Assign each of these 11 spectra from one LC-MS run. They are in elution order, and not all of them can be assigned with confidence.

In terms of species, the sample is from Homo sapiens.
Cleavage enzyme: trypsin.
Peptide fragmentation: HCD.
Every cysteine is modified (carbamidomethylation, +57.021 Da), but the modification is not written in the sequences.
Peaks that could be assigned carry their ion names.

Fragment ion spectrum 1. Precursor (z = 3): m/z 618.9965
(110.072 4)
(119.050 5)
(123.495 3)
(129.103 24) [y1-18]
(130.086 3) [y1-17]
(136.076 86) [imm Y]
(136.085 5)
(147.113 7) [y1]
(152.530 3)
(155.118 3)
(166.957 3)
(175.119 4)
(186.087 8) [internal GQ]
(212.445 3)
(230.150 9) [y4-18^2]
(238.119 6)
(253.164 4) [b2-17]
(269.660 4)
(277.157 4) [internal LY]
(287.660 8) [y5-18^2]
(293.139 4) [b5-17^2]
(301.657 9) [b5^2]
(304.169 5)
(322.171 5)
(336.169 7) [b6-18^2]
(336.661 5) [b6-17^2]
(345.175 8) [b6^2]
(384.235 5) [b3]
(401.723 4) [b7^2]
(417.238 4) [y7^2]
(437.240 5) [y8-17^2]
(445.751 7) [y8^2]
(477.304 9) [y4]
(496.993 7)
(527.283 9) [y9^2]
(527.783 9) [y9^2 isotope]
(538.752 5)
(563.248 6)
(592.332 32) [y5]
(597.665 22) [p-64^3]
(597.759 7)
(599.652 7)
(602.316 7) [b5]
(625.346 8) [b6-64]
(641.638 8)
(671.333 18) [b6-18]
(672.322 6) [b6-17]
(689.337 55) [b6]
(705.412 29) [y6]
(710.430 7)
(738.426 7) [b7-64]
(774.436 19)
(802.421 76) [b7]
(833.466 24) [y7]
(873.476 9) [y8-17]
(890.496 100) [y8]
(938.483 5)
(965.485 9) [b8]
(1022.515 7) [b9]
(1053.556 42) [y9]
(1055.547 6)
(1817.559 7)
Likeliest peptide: LRNM[+15.9949]ASLYGQLDTTKK (confidence 0.99)
Mods: oxidation on M4 | Monoisotopic mass: 1853.9669 Da | Bonds covered: 10 of 15

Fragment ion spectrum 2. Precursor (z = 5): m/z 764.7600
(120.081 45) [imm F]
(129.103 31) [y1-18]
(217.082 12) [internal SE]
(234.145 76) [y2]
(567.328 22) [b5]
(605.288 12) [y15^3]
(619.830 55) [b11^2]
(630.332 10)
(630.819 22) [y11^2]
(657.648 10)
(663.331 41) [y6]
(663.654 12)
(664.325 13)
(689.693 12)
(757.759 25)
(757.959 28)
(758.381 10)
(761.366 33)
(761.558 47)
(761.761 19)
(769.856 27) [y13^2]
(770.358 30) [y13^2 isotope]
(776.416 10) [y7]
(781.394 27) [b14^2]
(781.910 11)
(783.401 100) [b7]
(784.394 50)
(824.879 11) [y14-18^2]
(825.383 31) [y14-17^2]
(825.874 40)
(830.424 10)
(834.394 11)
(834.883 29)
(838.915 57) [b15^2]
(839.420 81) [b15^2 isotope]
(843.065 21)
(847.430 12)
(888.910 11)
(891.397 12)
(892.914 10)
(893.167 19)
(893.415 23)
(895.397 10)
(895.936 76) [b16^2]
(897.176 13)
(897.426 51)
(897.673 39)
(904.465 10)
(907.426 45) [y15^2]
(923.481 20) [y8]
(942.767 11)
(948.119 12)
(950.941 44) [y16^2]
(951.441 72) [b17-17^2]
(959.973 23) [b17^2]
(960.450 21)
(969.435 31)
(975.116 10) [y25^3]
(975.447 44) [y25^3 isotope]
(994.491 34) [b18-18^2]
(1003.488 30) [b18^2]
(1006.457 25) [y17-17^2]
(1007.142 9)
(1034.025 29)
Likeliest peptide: VVRPDSELGERPPEDNQSFQYDHEAFLGKEDSK with an M+1 precursor (confidence 0.55); alternatively VVRPDSELGERPPEDNQSFQ[+0.9840]YDHEAFLGKEDSK (confidence 0.30); alternatively something else (confidence 0.15)
The extra dalton could be deamidation or an isotope peak.

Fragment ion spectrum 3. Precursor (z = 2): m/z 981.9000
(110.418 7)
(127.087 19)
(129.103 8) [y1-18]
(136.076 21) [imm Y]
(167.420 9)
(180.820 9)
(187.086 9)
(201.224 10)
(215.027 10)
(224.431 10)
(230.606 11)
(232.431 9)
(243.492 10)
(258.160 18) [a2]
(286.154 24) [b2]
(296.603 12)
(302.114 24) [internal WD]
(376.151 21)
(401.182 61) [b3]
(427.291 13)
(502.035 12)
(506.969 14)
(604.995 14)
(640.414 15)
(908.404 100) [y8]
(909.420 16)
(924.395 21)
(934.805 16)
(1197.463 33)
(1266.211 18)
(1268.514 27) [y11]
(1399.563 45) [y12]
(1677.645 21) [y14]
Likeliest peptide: VWDYMACQ[+0.9840]PESTDMTK (confidence 0.90)
Mods: deamidation on Q8 | Monoisotopic mass: 1961.7845 Da | Bonds covered: 5 of 15

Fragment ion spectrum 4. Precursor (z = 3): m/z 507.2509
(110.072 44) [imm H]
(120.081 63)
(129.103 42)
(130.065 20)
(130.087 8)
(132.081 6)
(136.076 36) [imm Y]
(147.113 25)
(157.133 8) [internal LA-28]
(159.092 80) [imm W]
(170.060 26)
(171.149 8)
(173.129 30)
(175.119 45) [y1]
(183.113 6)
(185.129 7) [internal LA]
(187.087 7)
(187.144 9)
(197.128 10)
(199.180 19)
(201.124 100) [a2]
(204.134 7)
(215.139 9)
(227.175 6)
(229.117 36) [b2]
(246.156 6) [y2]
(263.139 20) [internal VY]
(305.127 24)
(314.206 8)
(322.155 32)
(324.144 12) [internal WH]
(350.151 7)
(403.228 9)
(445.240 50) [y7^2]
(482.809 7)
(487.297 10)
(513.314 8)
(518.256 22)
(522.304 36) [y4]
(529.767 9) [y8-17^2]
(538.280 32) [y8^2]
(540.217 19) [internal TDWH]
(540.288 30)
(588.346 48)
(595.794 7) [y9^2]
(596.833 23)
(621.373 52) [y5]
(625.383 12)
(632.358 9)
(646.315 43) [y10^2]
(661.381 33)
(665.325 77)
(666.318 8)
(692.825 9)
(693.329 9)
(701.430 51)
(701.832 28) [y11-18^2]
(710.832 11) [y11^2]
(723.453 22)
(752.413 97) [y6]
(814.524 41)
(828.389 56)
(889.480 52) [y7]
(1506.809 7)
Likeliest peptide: VETDWHMVYLAR (confidence 0.99)
Mods: none | Monoisotopic mass: 1518.7289 Da | Bonds covered: 10 of 11

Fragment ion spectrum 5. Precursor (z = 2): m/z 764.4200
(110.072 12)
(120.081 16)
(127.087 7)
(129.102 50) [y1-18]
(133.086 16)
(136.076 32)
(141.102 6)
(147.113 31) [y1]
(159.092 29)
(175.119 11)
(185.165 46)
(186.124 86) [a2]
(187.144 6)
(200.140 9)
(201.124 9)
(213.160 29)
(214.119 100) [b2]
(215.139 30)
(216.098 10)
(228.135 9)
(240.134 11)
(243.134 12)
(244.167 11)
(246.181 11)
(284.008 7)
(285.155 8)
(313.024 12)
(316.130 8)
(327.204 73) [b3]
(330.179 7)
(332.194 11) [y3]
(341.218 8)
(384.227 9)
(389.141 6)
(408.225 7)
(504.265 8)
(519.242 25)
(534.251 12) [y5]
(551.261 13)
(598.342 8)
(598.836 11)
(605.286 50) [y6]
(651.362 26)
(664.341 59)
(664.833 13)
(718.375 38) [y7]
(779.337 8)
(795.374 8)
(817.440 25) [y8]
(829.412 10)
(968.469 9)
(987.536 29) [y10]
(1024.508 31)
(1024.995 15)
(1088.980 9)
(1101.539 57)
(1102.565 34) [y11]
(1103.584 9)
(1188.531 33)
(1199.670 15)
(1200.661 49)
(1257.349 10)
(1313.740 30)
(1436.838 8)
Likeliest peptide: NVIVN[+0.9840]GLVLASDGQK (confidence 0.85); alternatively NVIVNGLVLASDGQK with an M+1 precursor (confidence 0.10)
Mods: deamidation on N5 | Monoisotopic mass: 1526.8304 Da | Bonds covered: 10 of 14

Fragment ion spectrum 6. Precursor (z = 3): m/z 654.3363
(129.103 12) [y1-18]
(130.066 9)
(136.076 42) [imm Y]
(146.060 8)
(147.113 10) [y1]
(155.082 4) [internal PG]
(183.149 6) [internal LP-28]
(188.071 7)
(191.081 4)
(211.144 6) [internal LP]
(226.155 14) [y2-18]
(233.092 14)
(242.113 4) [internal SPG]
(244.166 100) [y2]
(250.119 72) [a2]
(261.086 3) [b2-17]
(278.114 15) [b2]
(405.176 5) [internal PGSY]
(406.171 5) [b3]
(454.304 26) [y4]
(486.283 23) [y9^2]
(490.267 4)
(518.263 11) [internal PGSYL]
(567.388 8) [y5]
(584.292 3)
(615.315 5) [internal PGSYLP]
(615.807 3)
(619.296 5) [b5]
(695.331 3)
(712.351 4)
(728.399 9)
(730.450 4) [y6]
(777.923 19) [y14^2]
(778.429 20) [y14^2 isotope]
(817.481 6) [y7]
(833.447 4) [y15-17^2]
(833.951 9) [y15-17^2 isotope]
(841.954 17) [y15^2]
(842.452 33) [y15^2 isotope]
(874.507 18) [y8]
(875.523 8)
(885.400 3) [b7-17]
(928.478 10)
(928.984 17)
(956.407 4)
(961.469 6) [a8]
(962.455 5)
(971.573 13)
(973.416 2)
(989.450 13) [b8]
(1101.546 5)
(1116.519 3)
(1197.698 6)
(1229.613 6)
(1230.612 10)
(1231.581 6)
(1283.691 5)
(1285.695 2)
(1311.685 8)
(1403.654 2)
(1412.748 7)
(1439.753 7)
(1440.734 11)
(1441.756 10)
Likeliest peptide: NYQGRPWSPGSYLPIPK with an M+1 precursor (confidence 0.90)
Mods: none | Monoisotopic mass: 1959.0003 Da | Bonds covered: 11 of 16

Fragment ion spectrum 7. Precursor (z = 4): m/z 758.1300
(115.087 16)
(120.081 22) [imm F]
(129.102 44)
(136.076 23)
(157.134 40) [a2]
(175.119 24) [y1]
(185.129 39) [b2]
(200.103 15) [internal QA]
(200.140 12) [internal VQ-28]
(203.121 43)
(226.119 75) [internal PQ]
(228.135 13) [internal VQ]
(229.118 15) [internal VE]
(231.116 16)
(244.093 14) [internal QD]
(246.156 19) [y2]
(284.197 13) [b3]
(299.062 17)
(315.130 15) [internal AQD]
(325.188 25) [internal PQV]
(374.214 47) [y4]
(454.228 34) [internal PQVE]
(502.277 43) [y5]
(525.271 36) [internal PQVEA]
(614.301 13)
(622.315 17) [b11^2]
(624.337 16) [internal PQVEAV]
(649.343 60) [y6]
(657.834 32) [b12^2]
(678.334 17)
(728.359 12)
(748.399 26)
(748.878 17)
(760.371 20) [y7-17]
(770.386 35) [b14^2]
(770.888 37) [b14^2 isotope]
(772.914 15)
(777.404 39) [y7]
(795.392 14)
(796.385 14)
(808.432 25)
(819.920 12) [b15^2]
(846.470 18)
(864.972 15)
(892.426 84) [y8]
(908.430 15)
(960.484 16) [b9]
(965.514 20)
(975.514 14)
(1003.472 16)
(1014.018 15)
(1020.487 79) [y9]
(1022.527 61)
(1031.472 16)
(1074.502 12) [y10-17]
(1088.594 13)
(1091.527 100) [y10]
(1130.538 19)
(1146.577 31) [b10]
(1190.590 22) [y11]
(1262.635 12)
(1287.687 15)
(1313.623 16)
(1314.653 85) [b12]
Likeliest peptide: ALVQAQHPDWPAPQVEAVAQDQFQGAAR with an M+1 precursor (confidence 0.85); alternatively something else (confidence 0.15)
Mods: none | Monoisotopic mass: 3027.4951 Da | Bonds covered: 18 of 27

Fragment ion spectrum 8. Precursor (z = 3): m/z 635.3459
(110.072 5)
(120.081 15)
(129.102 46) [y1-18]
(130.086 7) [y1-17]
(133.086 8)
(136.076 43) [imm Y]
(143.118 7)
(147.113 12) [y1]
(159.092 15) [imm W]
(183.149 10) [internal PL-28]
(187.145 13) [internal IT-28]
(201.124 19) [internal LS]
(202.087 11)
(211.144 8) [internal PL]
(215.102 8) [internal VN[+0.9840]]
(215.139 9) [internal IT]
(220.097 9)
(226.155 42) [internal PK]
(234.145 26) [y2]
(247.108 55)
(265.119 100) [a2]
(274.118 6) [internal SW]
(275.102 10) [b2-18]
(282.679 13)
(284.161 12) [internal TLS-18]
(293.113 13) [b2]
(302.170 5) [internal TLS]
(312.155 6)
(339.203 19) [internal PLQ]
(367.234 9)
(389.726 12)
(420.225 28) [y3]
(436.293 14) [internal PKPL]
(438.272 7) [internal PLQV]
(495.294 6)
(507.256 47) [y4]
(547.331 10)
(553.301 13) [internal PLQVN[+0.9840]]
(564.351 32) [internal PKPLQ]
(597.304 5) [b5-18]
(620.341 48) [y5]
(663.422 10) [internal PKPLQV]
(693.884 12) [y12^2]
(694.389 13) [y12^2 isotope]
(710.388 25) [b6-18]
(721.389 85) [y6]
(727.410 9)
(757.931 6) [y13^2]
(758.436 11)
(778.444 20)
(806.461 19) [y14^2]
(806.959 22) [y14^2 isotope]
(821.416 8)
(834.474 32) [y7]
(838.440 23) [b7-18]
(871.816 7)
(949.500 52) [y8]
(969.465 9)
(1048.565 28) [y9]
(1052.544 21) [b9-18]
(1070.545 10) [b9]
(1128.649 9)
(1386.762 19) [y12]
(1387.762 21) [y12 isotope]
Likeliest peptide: EYPKPLQVN[+0.9840]ITLSWSK (confidence 0.99)
Mods: deamidation on N9 | Monoisotopic mass: 1903.0091 Da | Bonds covered: 12 of 15

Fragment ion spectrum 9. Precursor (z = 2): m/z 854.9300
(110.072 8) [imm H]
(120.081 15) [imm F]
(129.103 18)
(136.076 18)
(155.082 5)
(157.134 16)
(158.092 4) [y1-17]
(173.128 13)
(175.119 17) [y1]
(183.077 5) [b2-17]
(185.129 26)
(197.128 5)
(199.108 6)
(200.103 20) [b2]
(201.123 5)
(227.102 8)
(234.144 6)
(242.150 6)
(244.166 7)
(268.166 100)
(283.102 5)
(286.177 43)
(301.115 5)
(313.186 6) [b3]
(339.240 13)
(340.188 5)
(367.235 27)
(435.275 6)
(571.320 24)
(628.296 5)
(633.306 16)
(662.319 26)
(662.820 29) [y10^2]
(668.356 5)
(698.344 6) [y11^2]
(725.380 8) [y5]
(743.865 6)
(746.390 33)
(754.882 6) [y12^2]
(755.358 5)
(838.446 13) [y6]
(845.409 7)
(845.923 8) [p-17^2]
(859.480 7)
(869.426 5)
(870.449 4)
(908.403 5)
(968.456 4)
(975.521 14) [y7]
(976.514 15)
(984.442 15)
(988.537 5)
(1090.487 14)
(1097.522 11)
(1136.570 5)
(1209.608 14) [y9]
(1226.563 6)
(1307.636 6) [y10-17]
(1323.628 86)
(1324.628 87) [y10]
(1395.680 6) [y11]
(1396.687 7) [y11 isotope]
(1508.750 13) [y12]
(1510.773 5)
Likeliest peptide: AQLADSFHLQQFFR with an M+1 precursor (confidence 0.90)
Mods: none | Monoisotopic mass: 1706.8529 Da | Bonds covered: 8 of 13

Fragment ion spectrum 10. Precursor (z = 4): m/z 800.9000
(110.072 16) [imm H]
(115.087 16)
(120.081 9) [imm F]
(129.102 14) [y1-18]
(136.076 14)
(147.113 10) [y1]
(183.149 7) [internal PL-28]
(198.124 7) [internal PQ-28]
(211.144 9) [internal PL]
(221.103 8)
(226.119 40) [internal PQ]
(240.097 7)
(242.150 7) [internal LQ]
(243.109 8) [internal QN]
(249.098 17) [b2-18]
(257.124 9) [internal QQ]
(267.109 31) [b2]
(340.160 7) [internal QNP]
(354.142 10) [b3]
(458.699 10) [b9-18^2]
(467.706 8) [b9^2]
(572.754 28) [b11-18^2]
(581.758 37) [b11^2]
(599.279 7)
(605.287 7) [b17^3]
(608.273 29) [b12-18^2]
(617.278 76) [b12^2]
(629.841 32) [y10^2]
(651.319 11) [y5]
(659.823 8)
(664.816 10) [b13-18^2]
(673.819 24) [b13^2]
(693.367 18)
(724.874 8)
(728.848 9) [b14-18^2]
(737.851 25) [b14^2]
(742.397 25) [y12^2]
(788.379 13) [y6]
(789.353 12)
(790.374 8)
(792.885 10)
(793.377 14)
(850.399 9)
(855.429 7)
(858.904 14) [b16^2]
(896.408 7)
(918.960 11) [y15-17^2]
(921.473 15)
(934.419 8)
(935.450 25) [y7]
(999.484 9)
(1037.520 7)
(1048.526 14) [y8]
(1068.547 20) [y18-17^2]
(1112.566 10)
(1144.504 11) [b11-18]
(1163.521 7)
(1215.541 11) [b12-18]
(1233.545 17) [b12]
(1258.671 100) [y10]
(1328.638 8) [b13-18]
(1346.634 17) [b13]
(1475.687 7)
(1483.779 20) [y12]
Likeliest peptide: EHSSLGHADLDALQQNPQPLIFHMEMLK with an M+1 precursor (confidence 0.90)
Mods: none | Monoisotopic mass: 3198.5590 Da | Bonds covered: 15 of 27

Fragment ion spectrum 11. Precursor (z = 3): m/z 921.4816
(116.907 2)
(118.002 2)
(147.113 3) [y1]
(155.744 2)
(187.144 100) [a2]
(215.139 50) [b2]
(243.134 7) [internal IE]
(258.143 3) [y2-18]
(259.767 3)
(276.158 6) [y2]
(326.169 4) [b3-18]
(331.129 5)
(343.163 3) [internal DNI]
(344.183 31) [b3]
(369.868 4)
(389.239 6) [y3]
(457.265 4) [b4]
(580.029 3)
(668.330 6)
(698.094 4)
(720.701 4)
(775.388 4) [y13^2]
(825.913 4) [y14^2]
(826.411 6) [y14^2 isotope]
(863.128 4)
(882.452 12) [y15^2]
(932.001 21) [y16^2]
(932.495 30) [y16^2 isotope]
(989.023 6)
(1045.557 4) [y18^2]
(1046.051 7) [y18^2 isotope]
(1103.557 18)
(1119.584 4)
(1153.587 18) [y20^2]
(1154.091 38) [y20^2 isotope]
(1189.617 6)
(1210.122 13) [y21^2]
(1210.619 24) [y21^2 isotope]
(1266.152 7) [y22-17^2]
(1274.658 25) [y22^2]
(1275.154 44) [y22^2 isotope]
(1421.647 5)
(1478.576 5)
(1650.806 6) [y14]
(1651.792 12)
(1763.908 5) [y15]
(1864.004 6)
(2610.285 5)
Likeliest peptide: TIELTDNIVITFESGRPDQMILEK (confidence 0.90)
Mods: none | Monoisotopic mass: 2761.4208 Da | Bonds covered: 11 of 23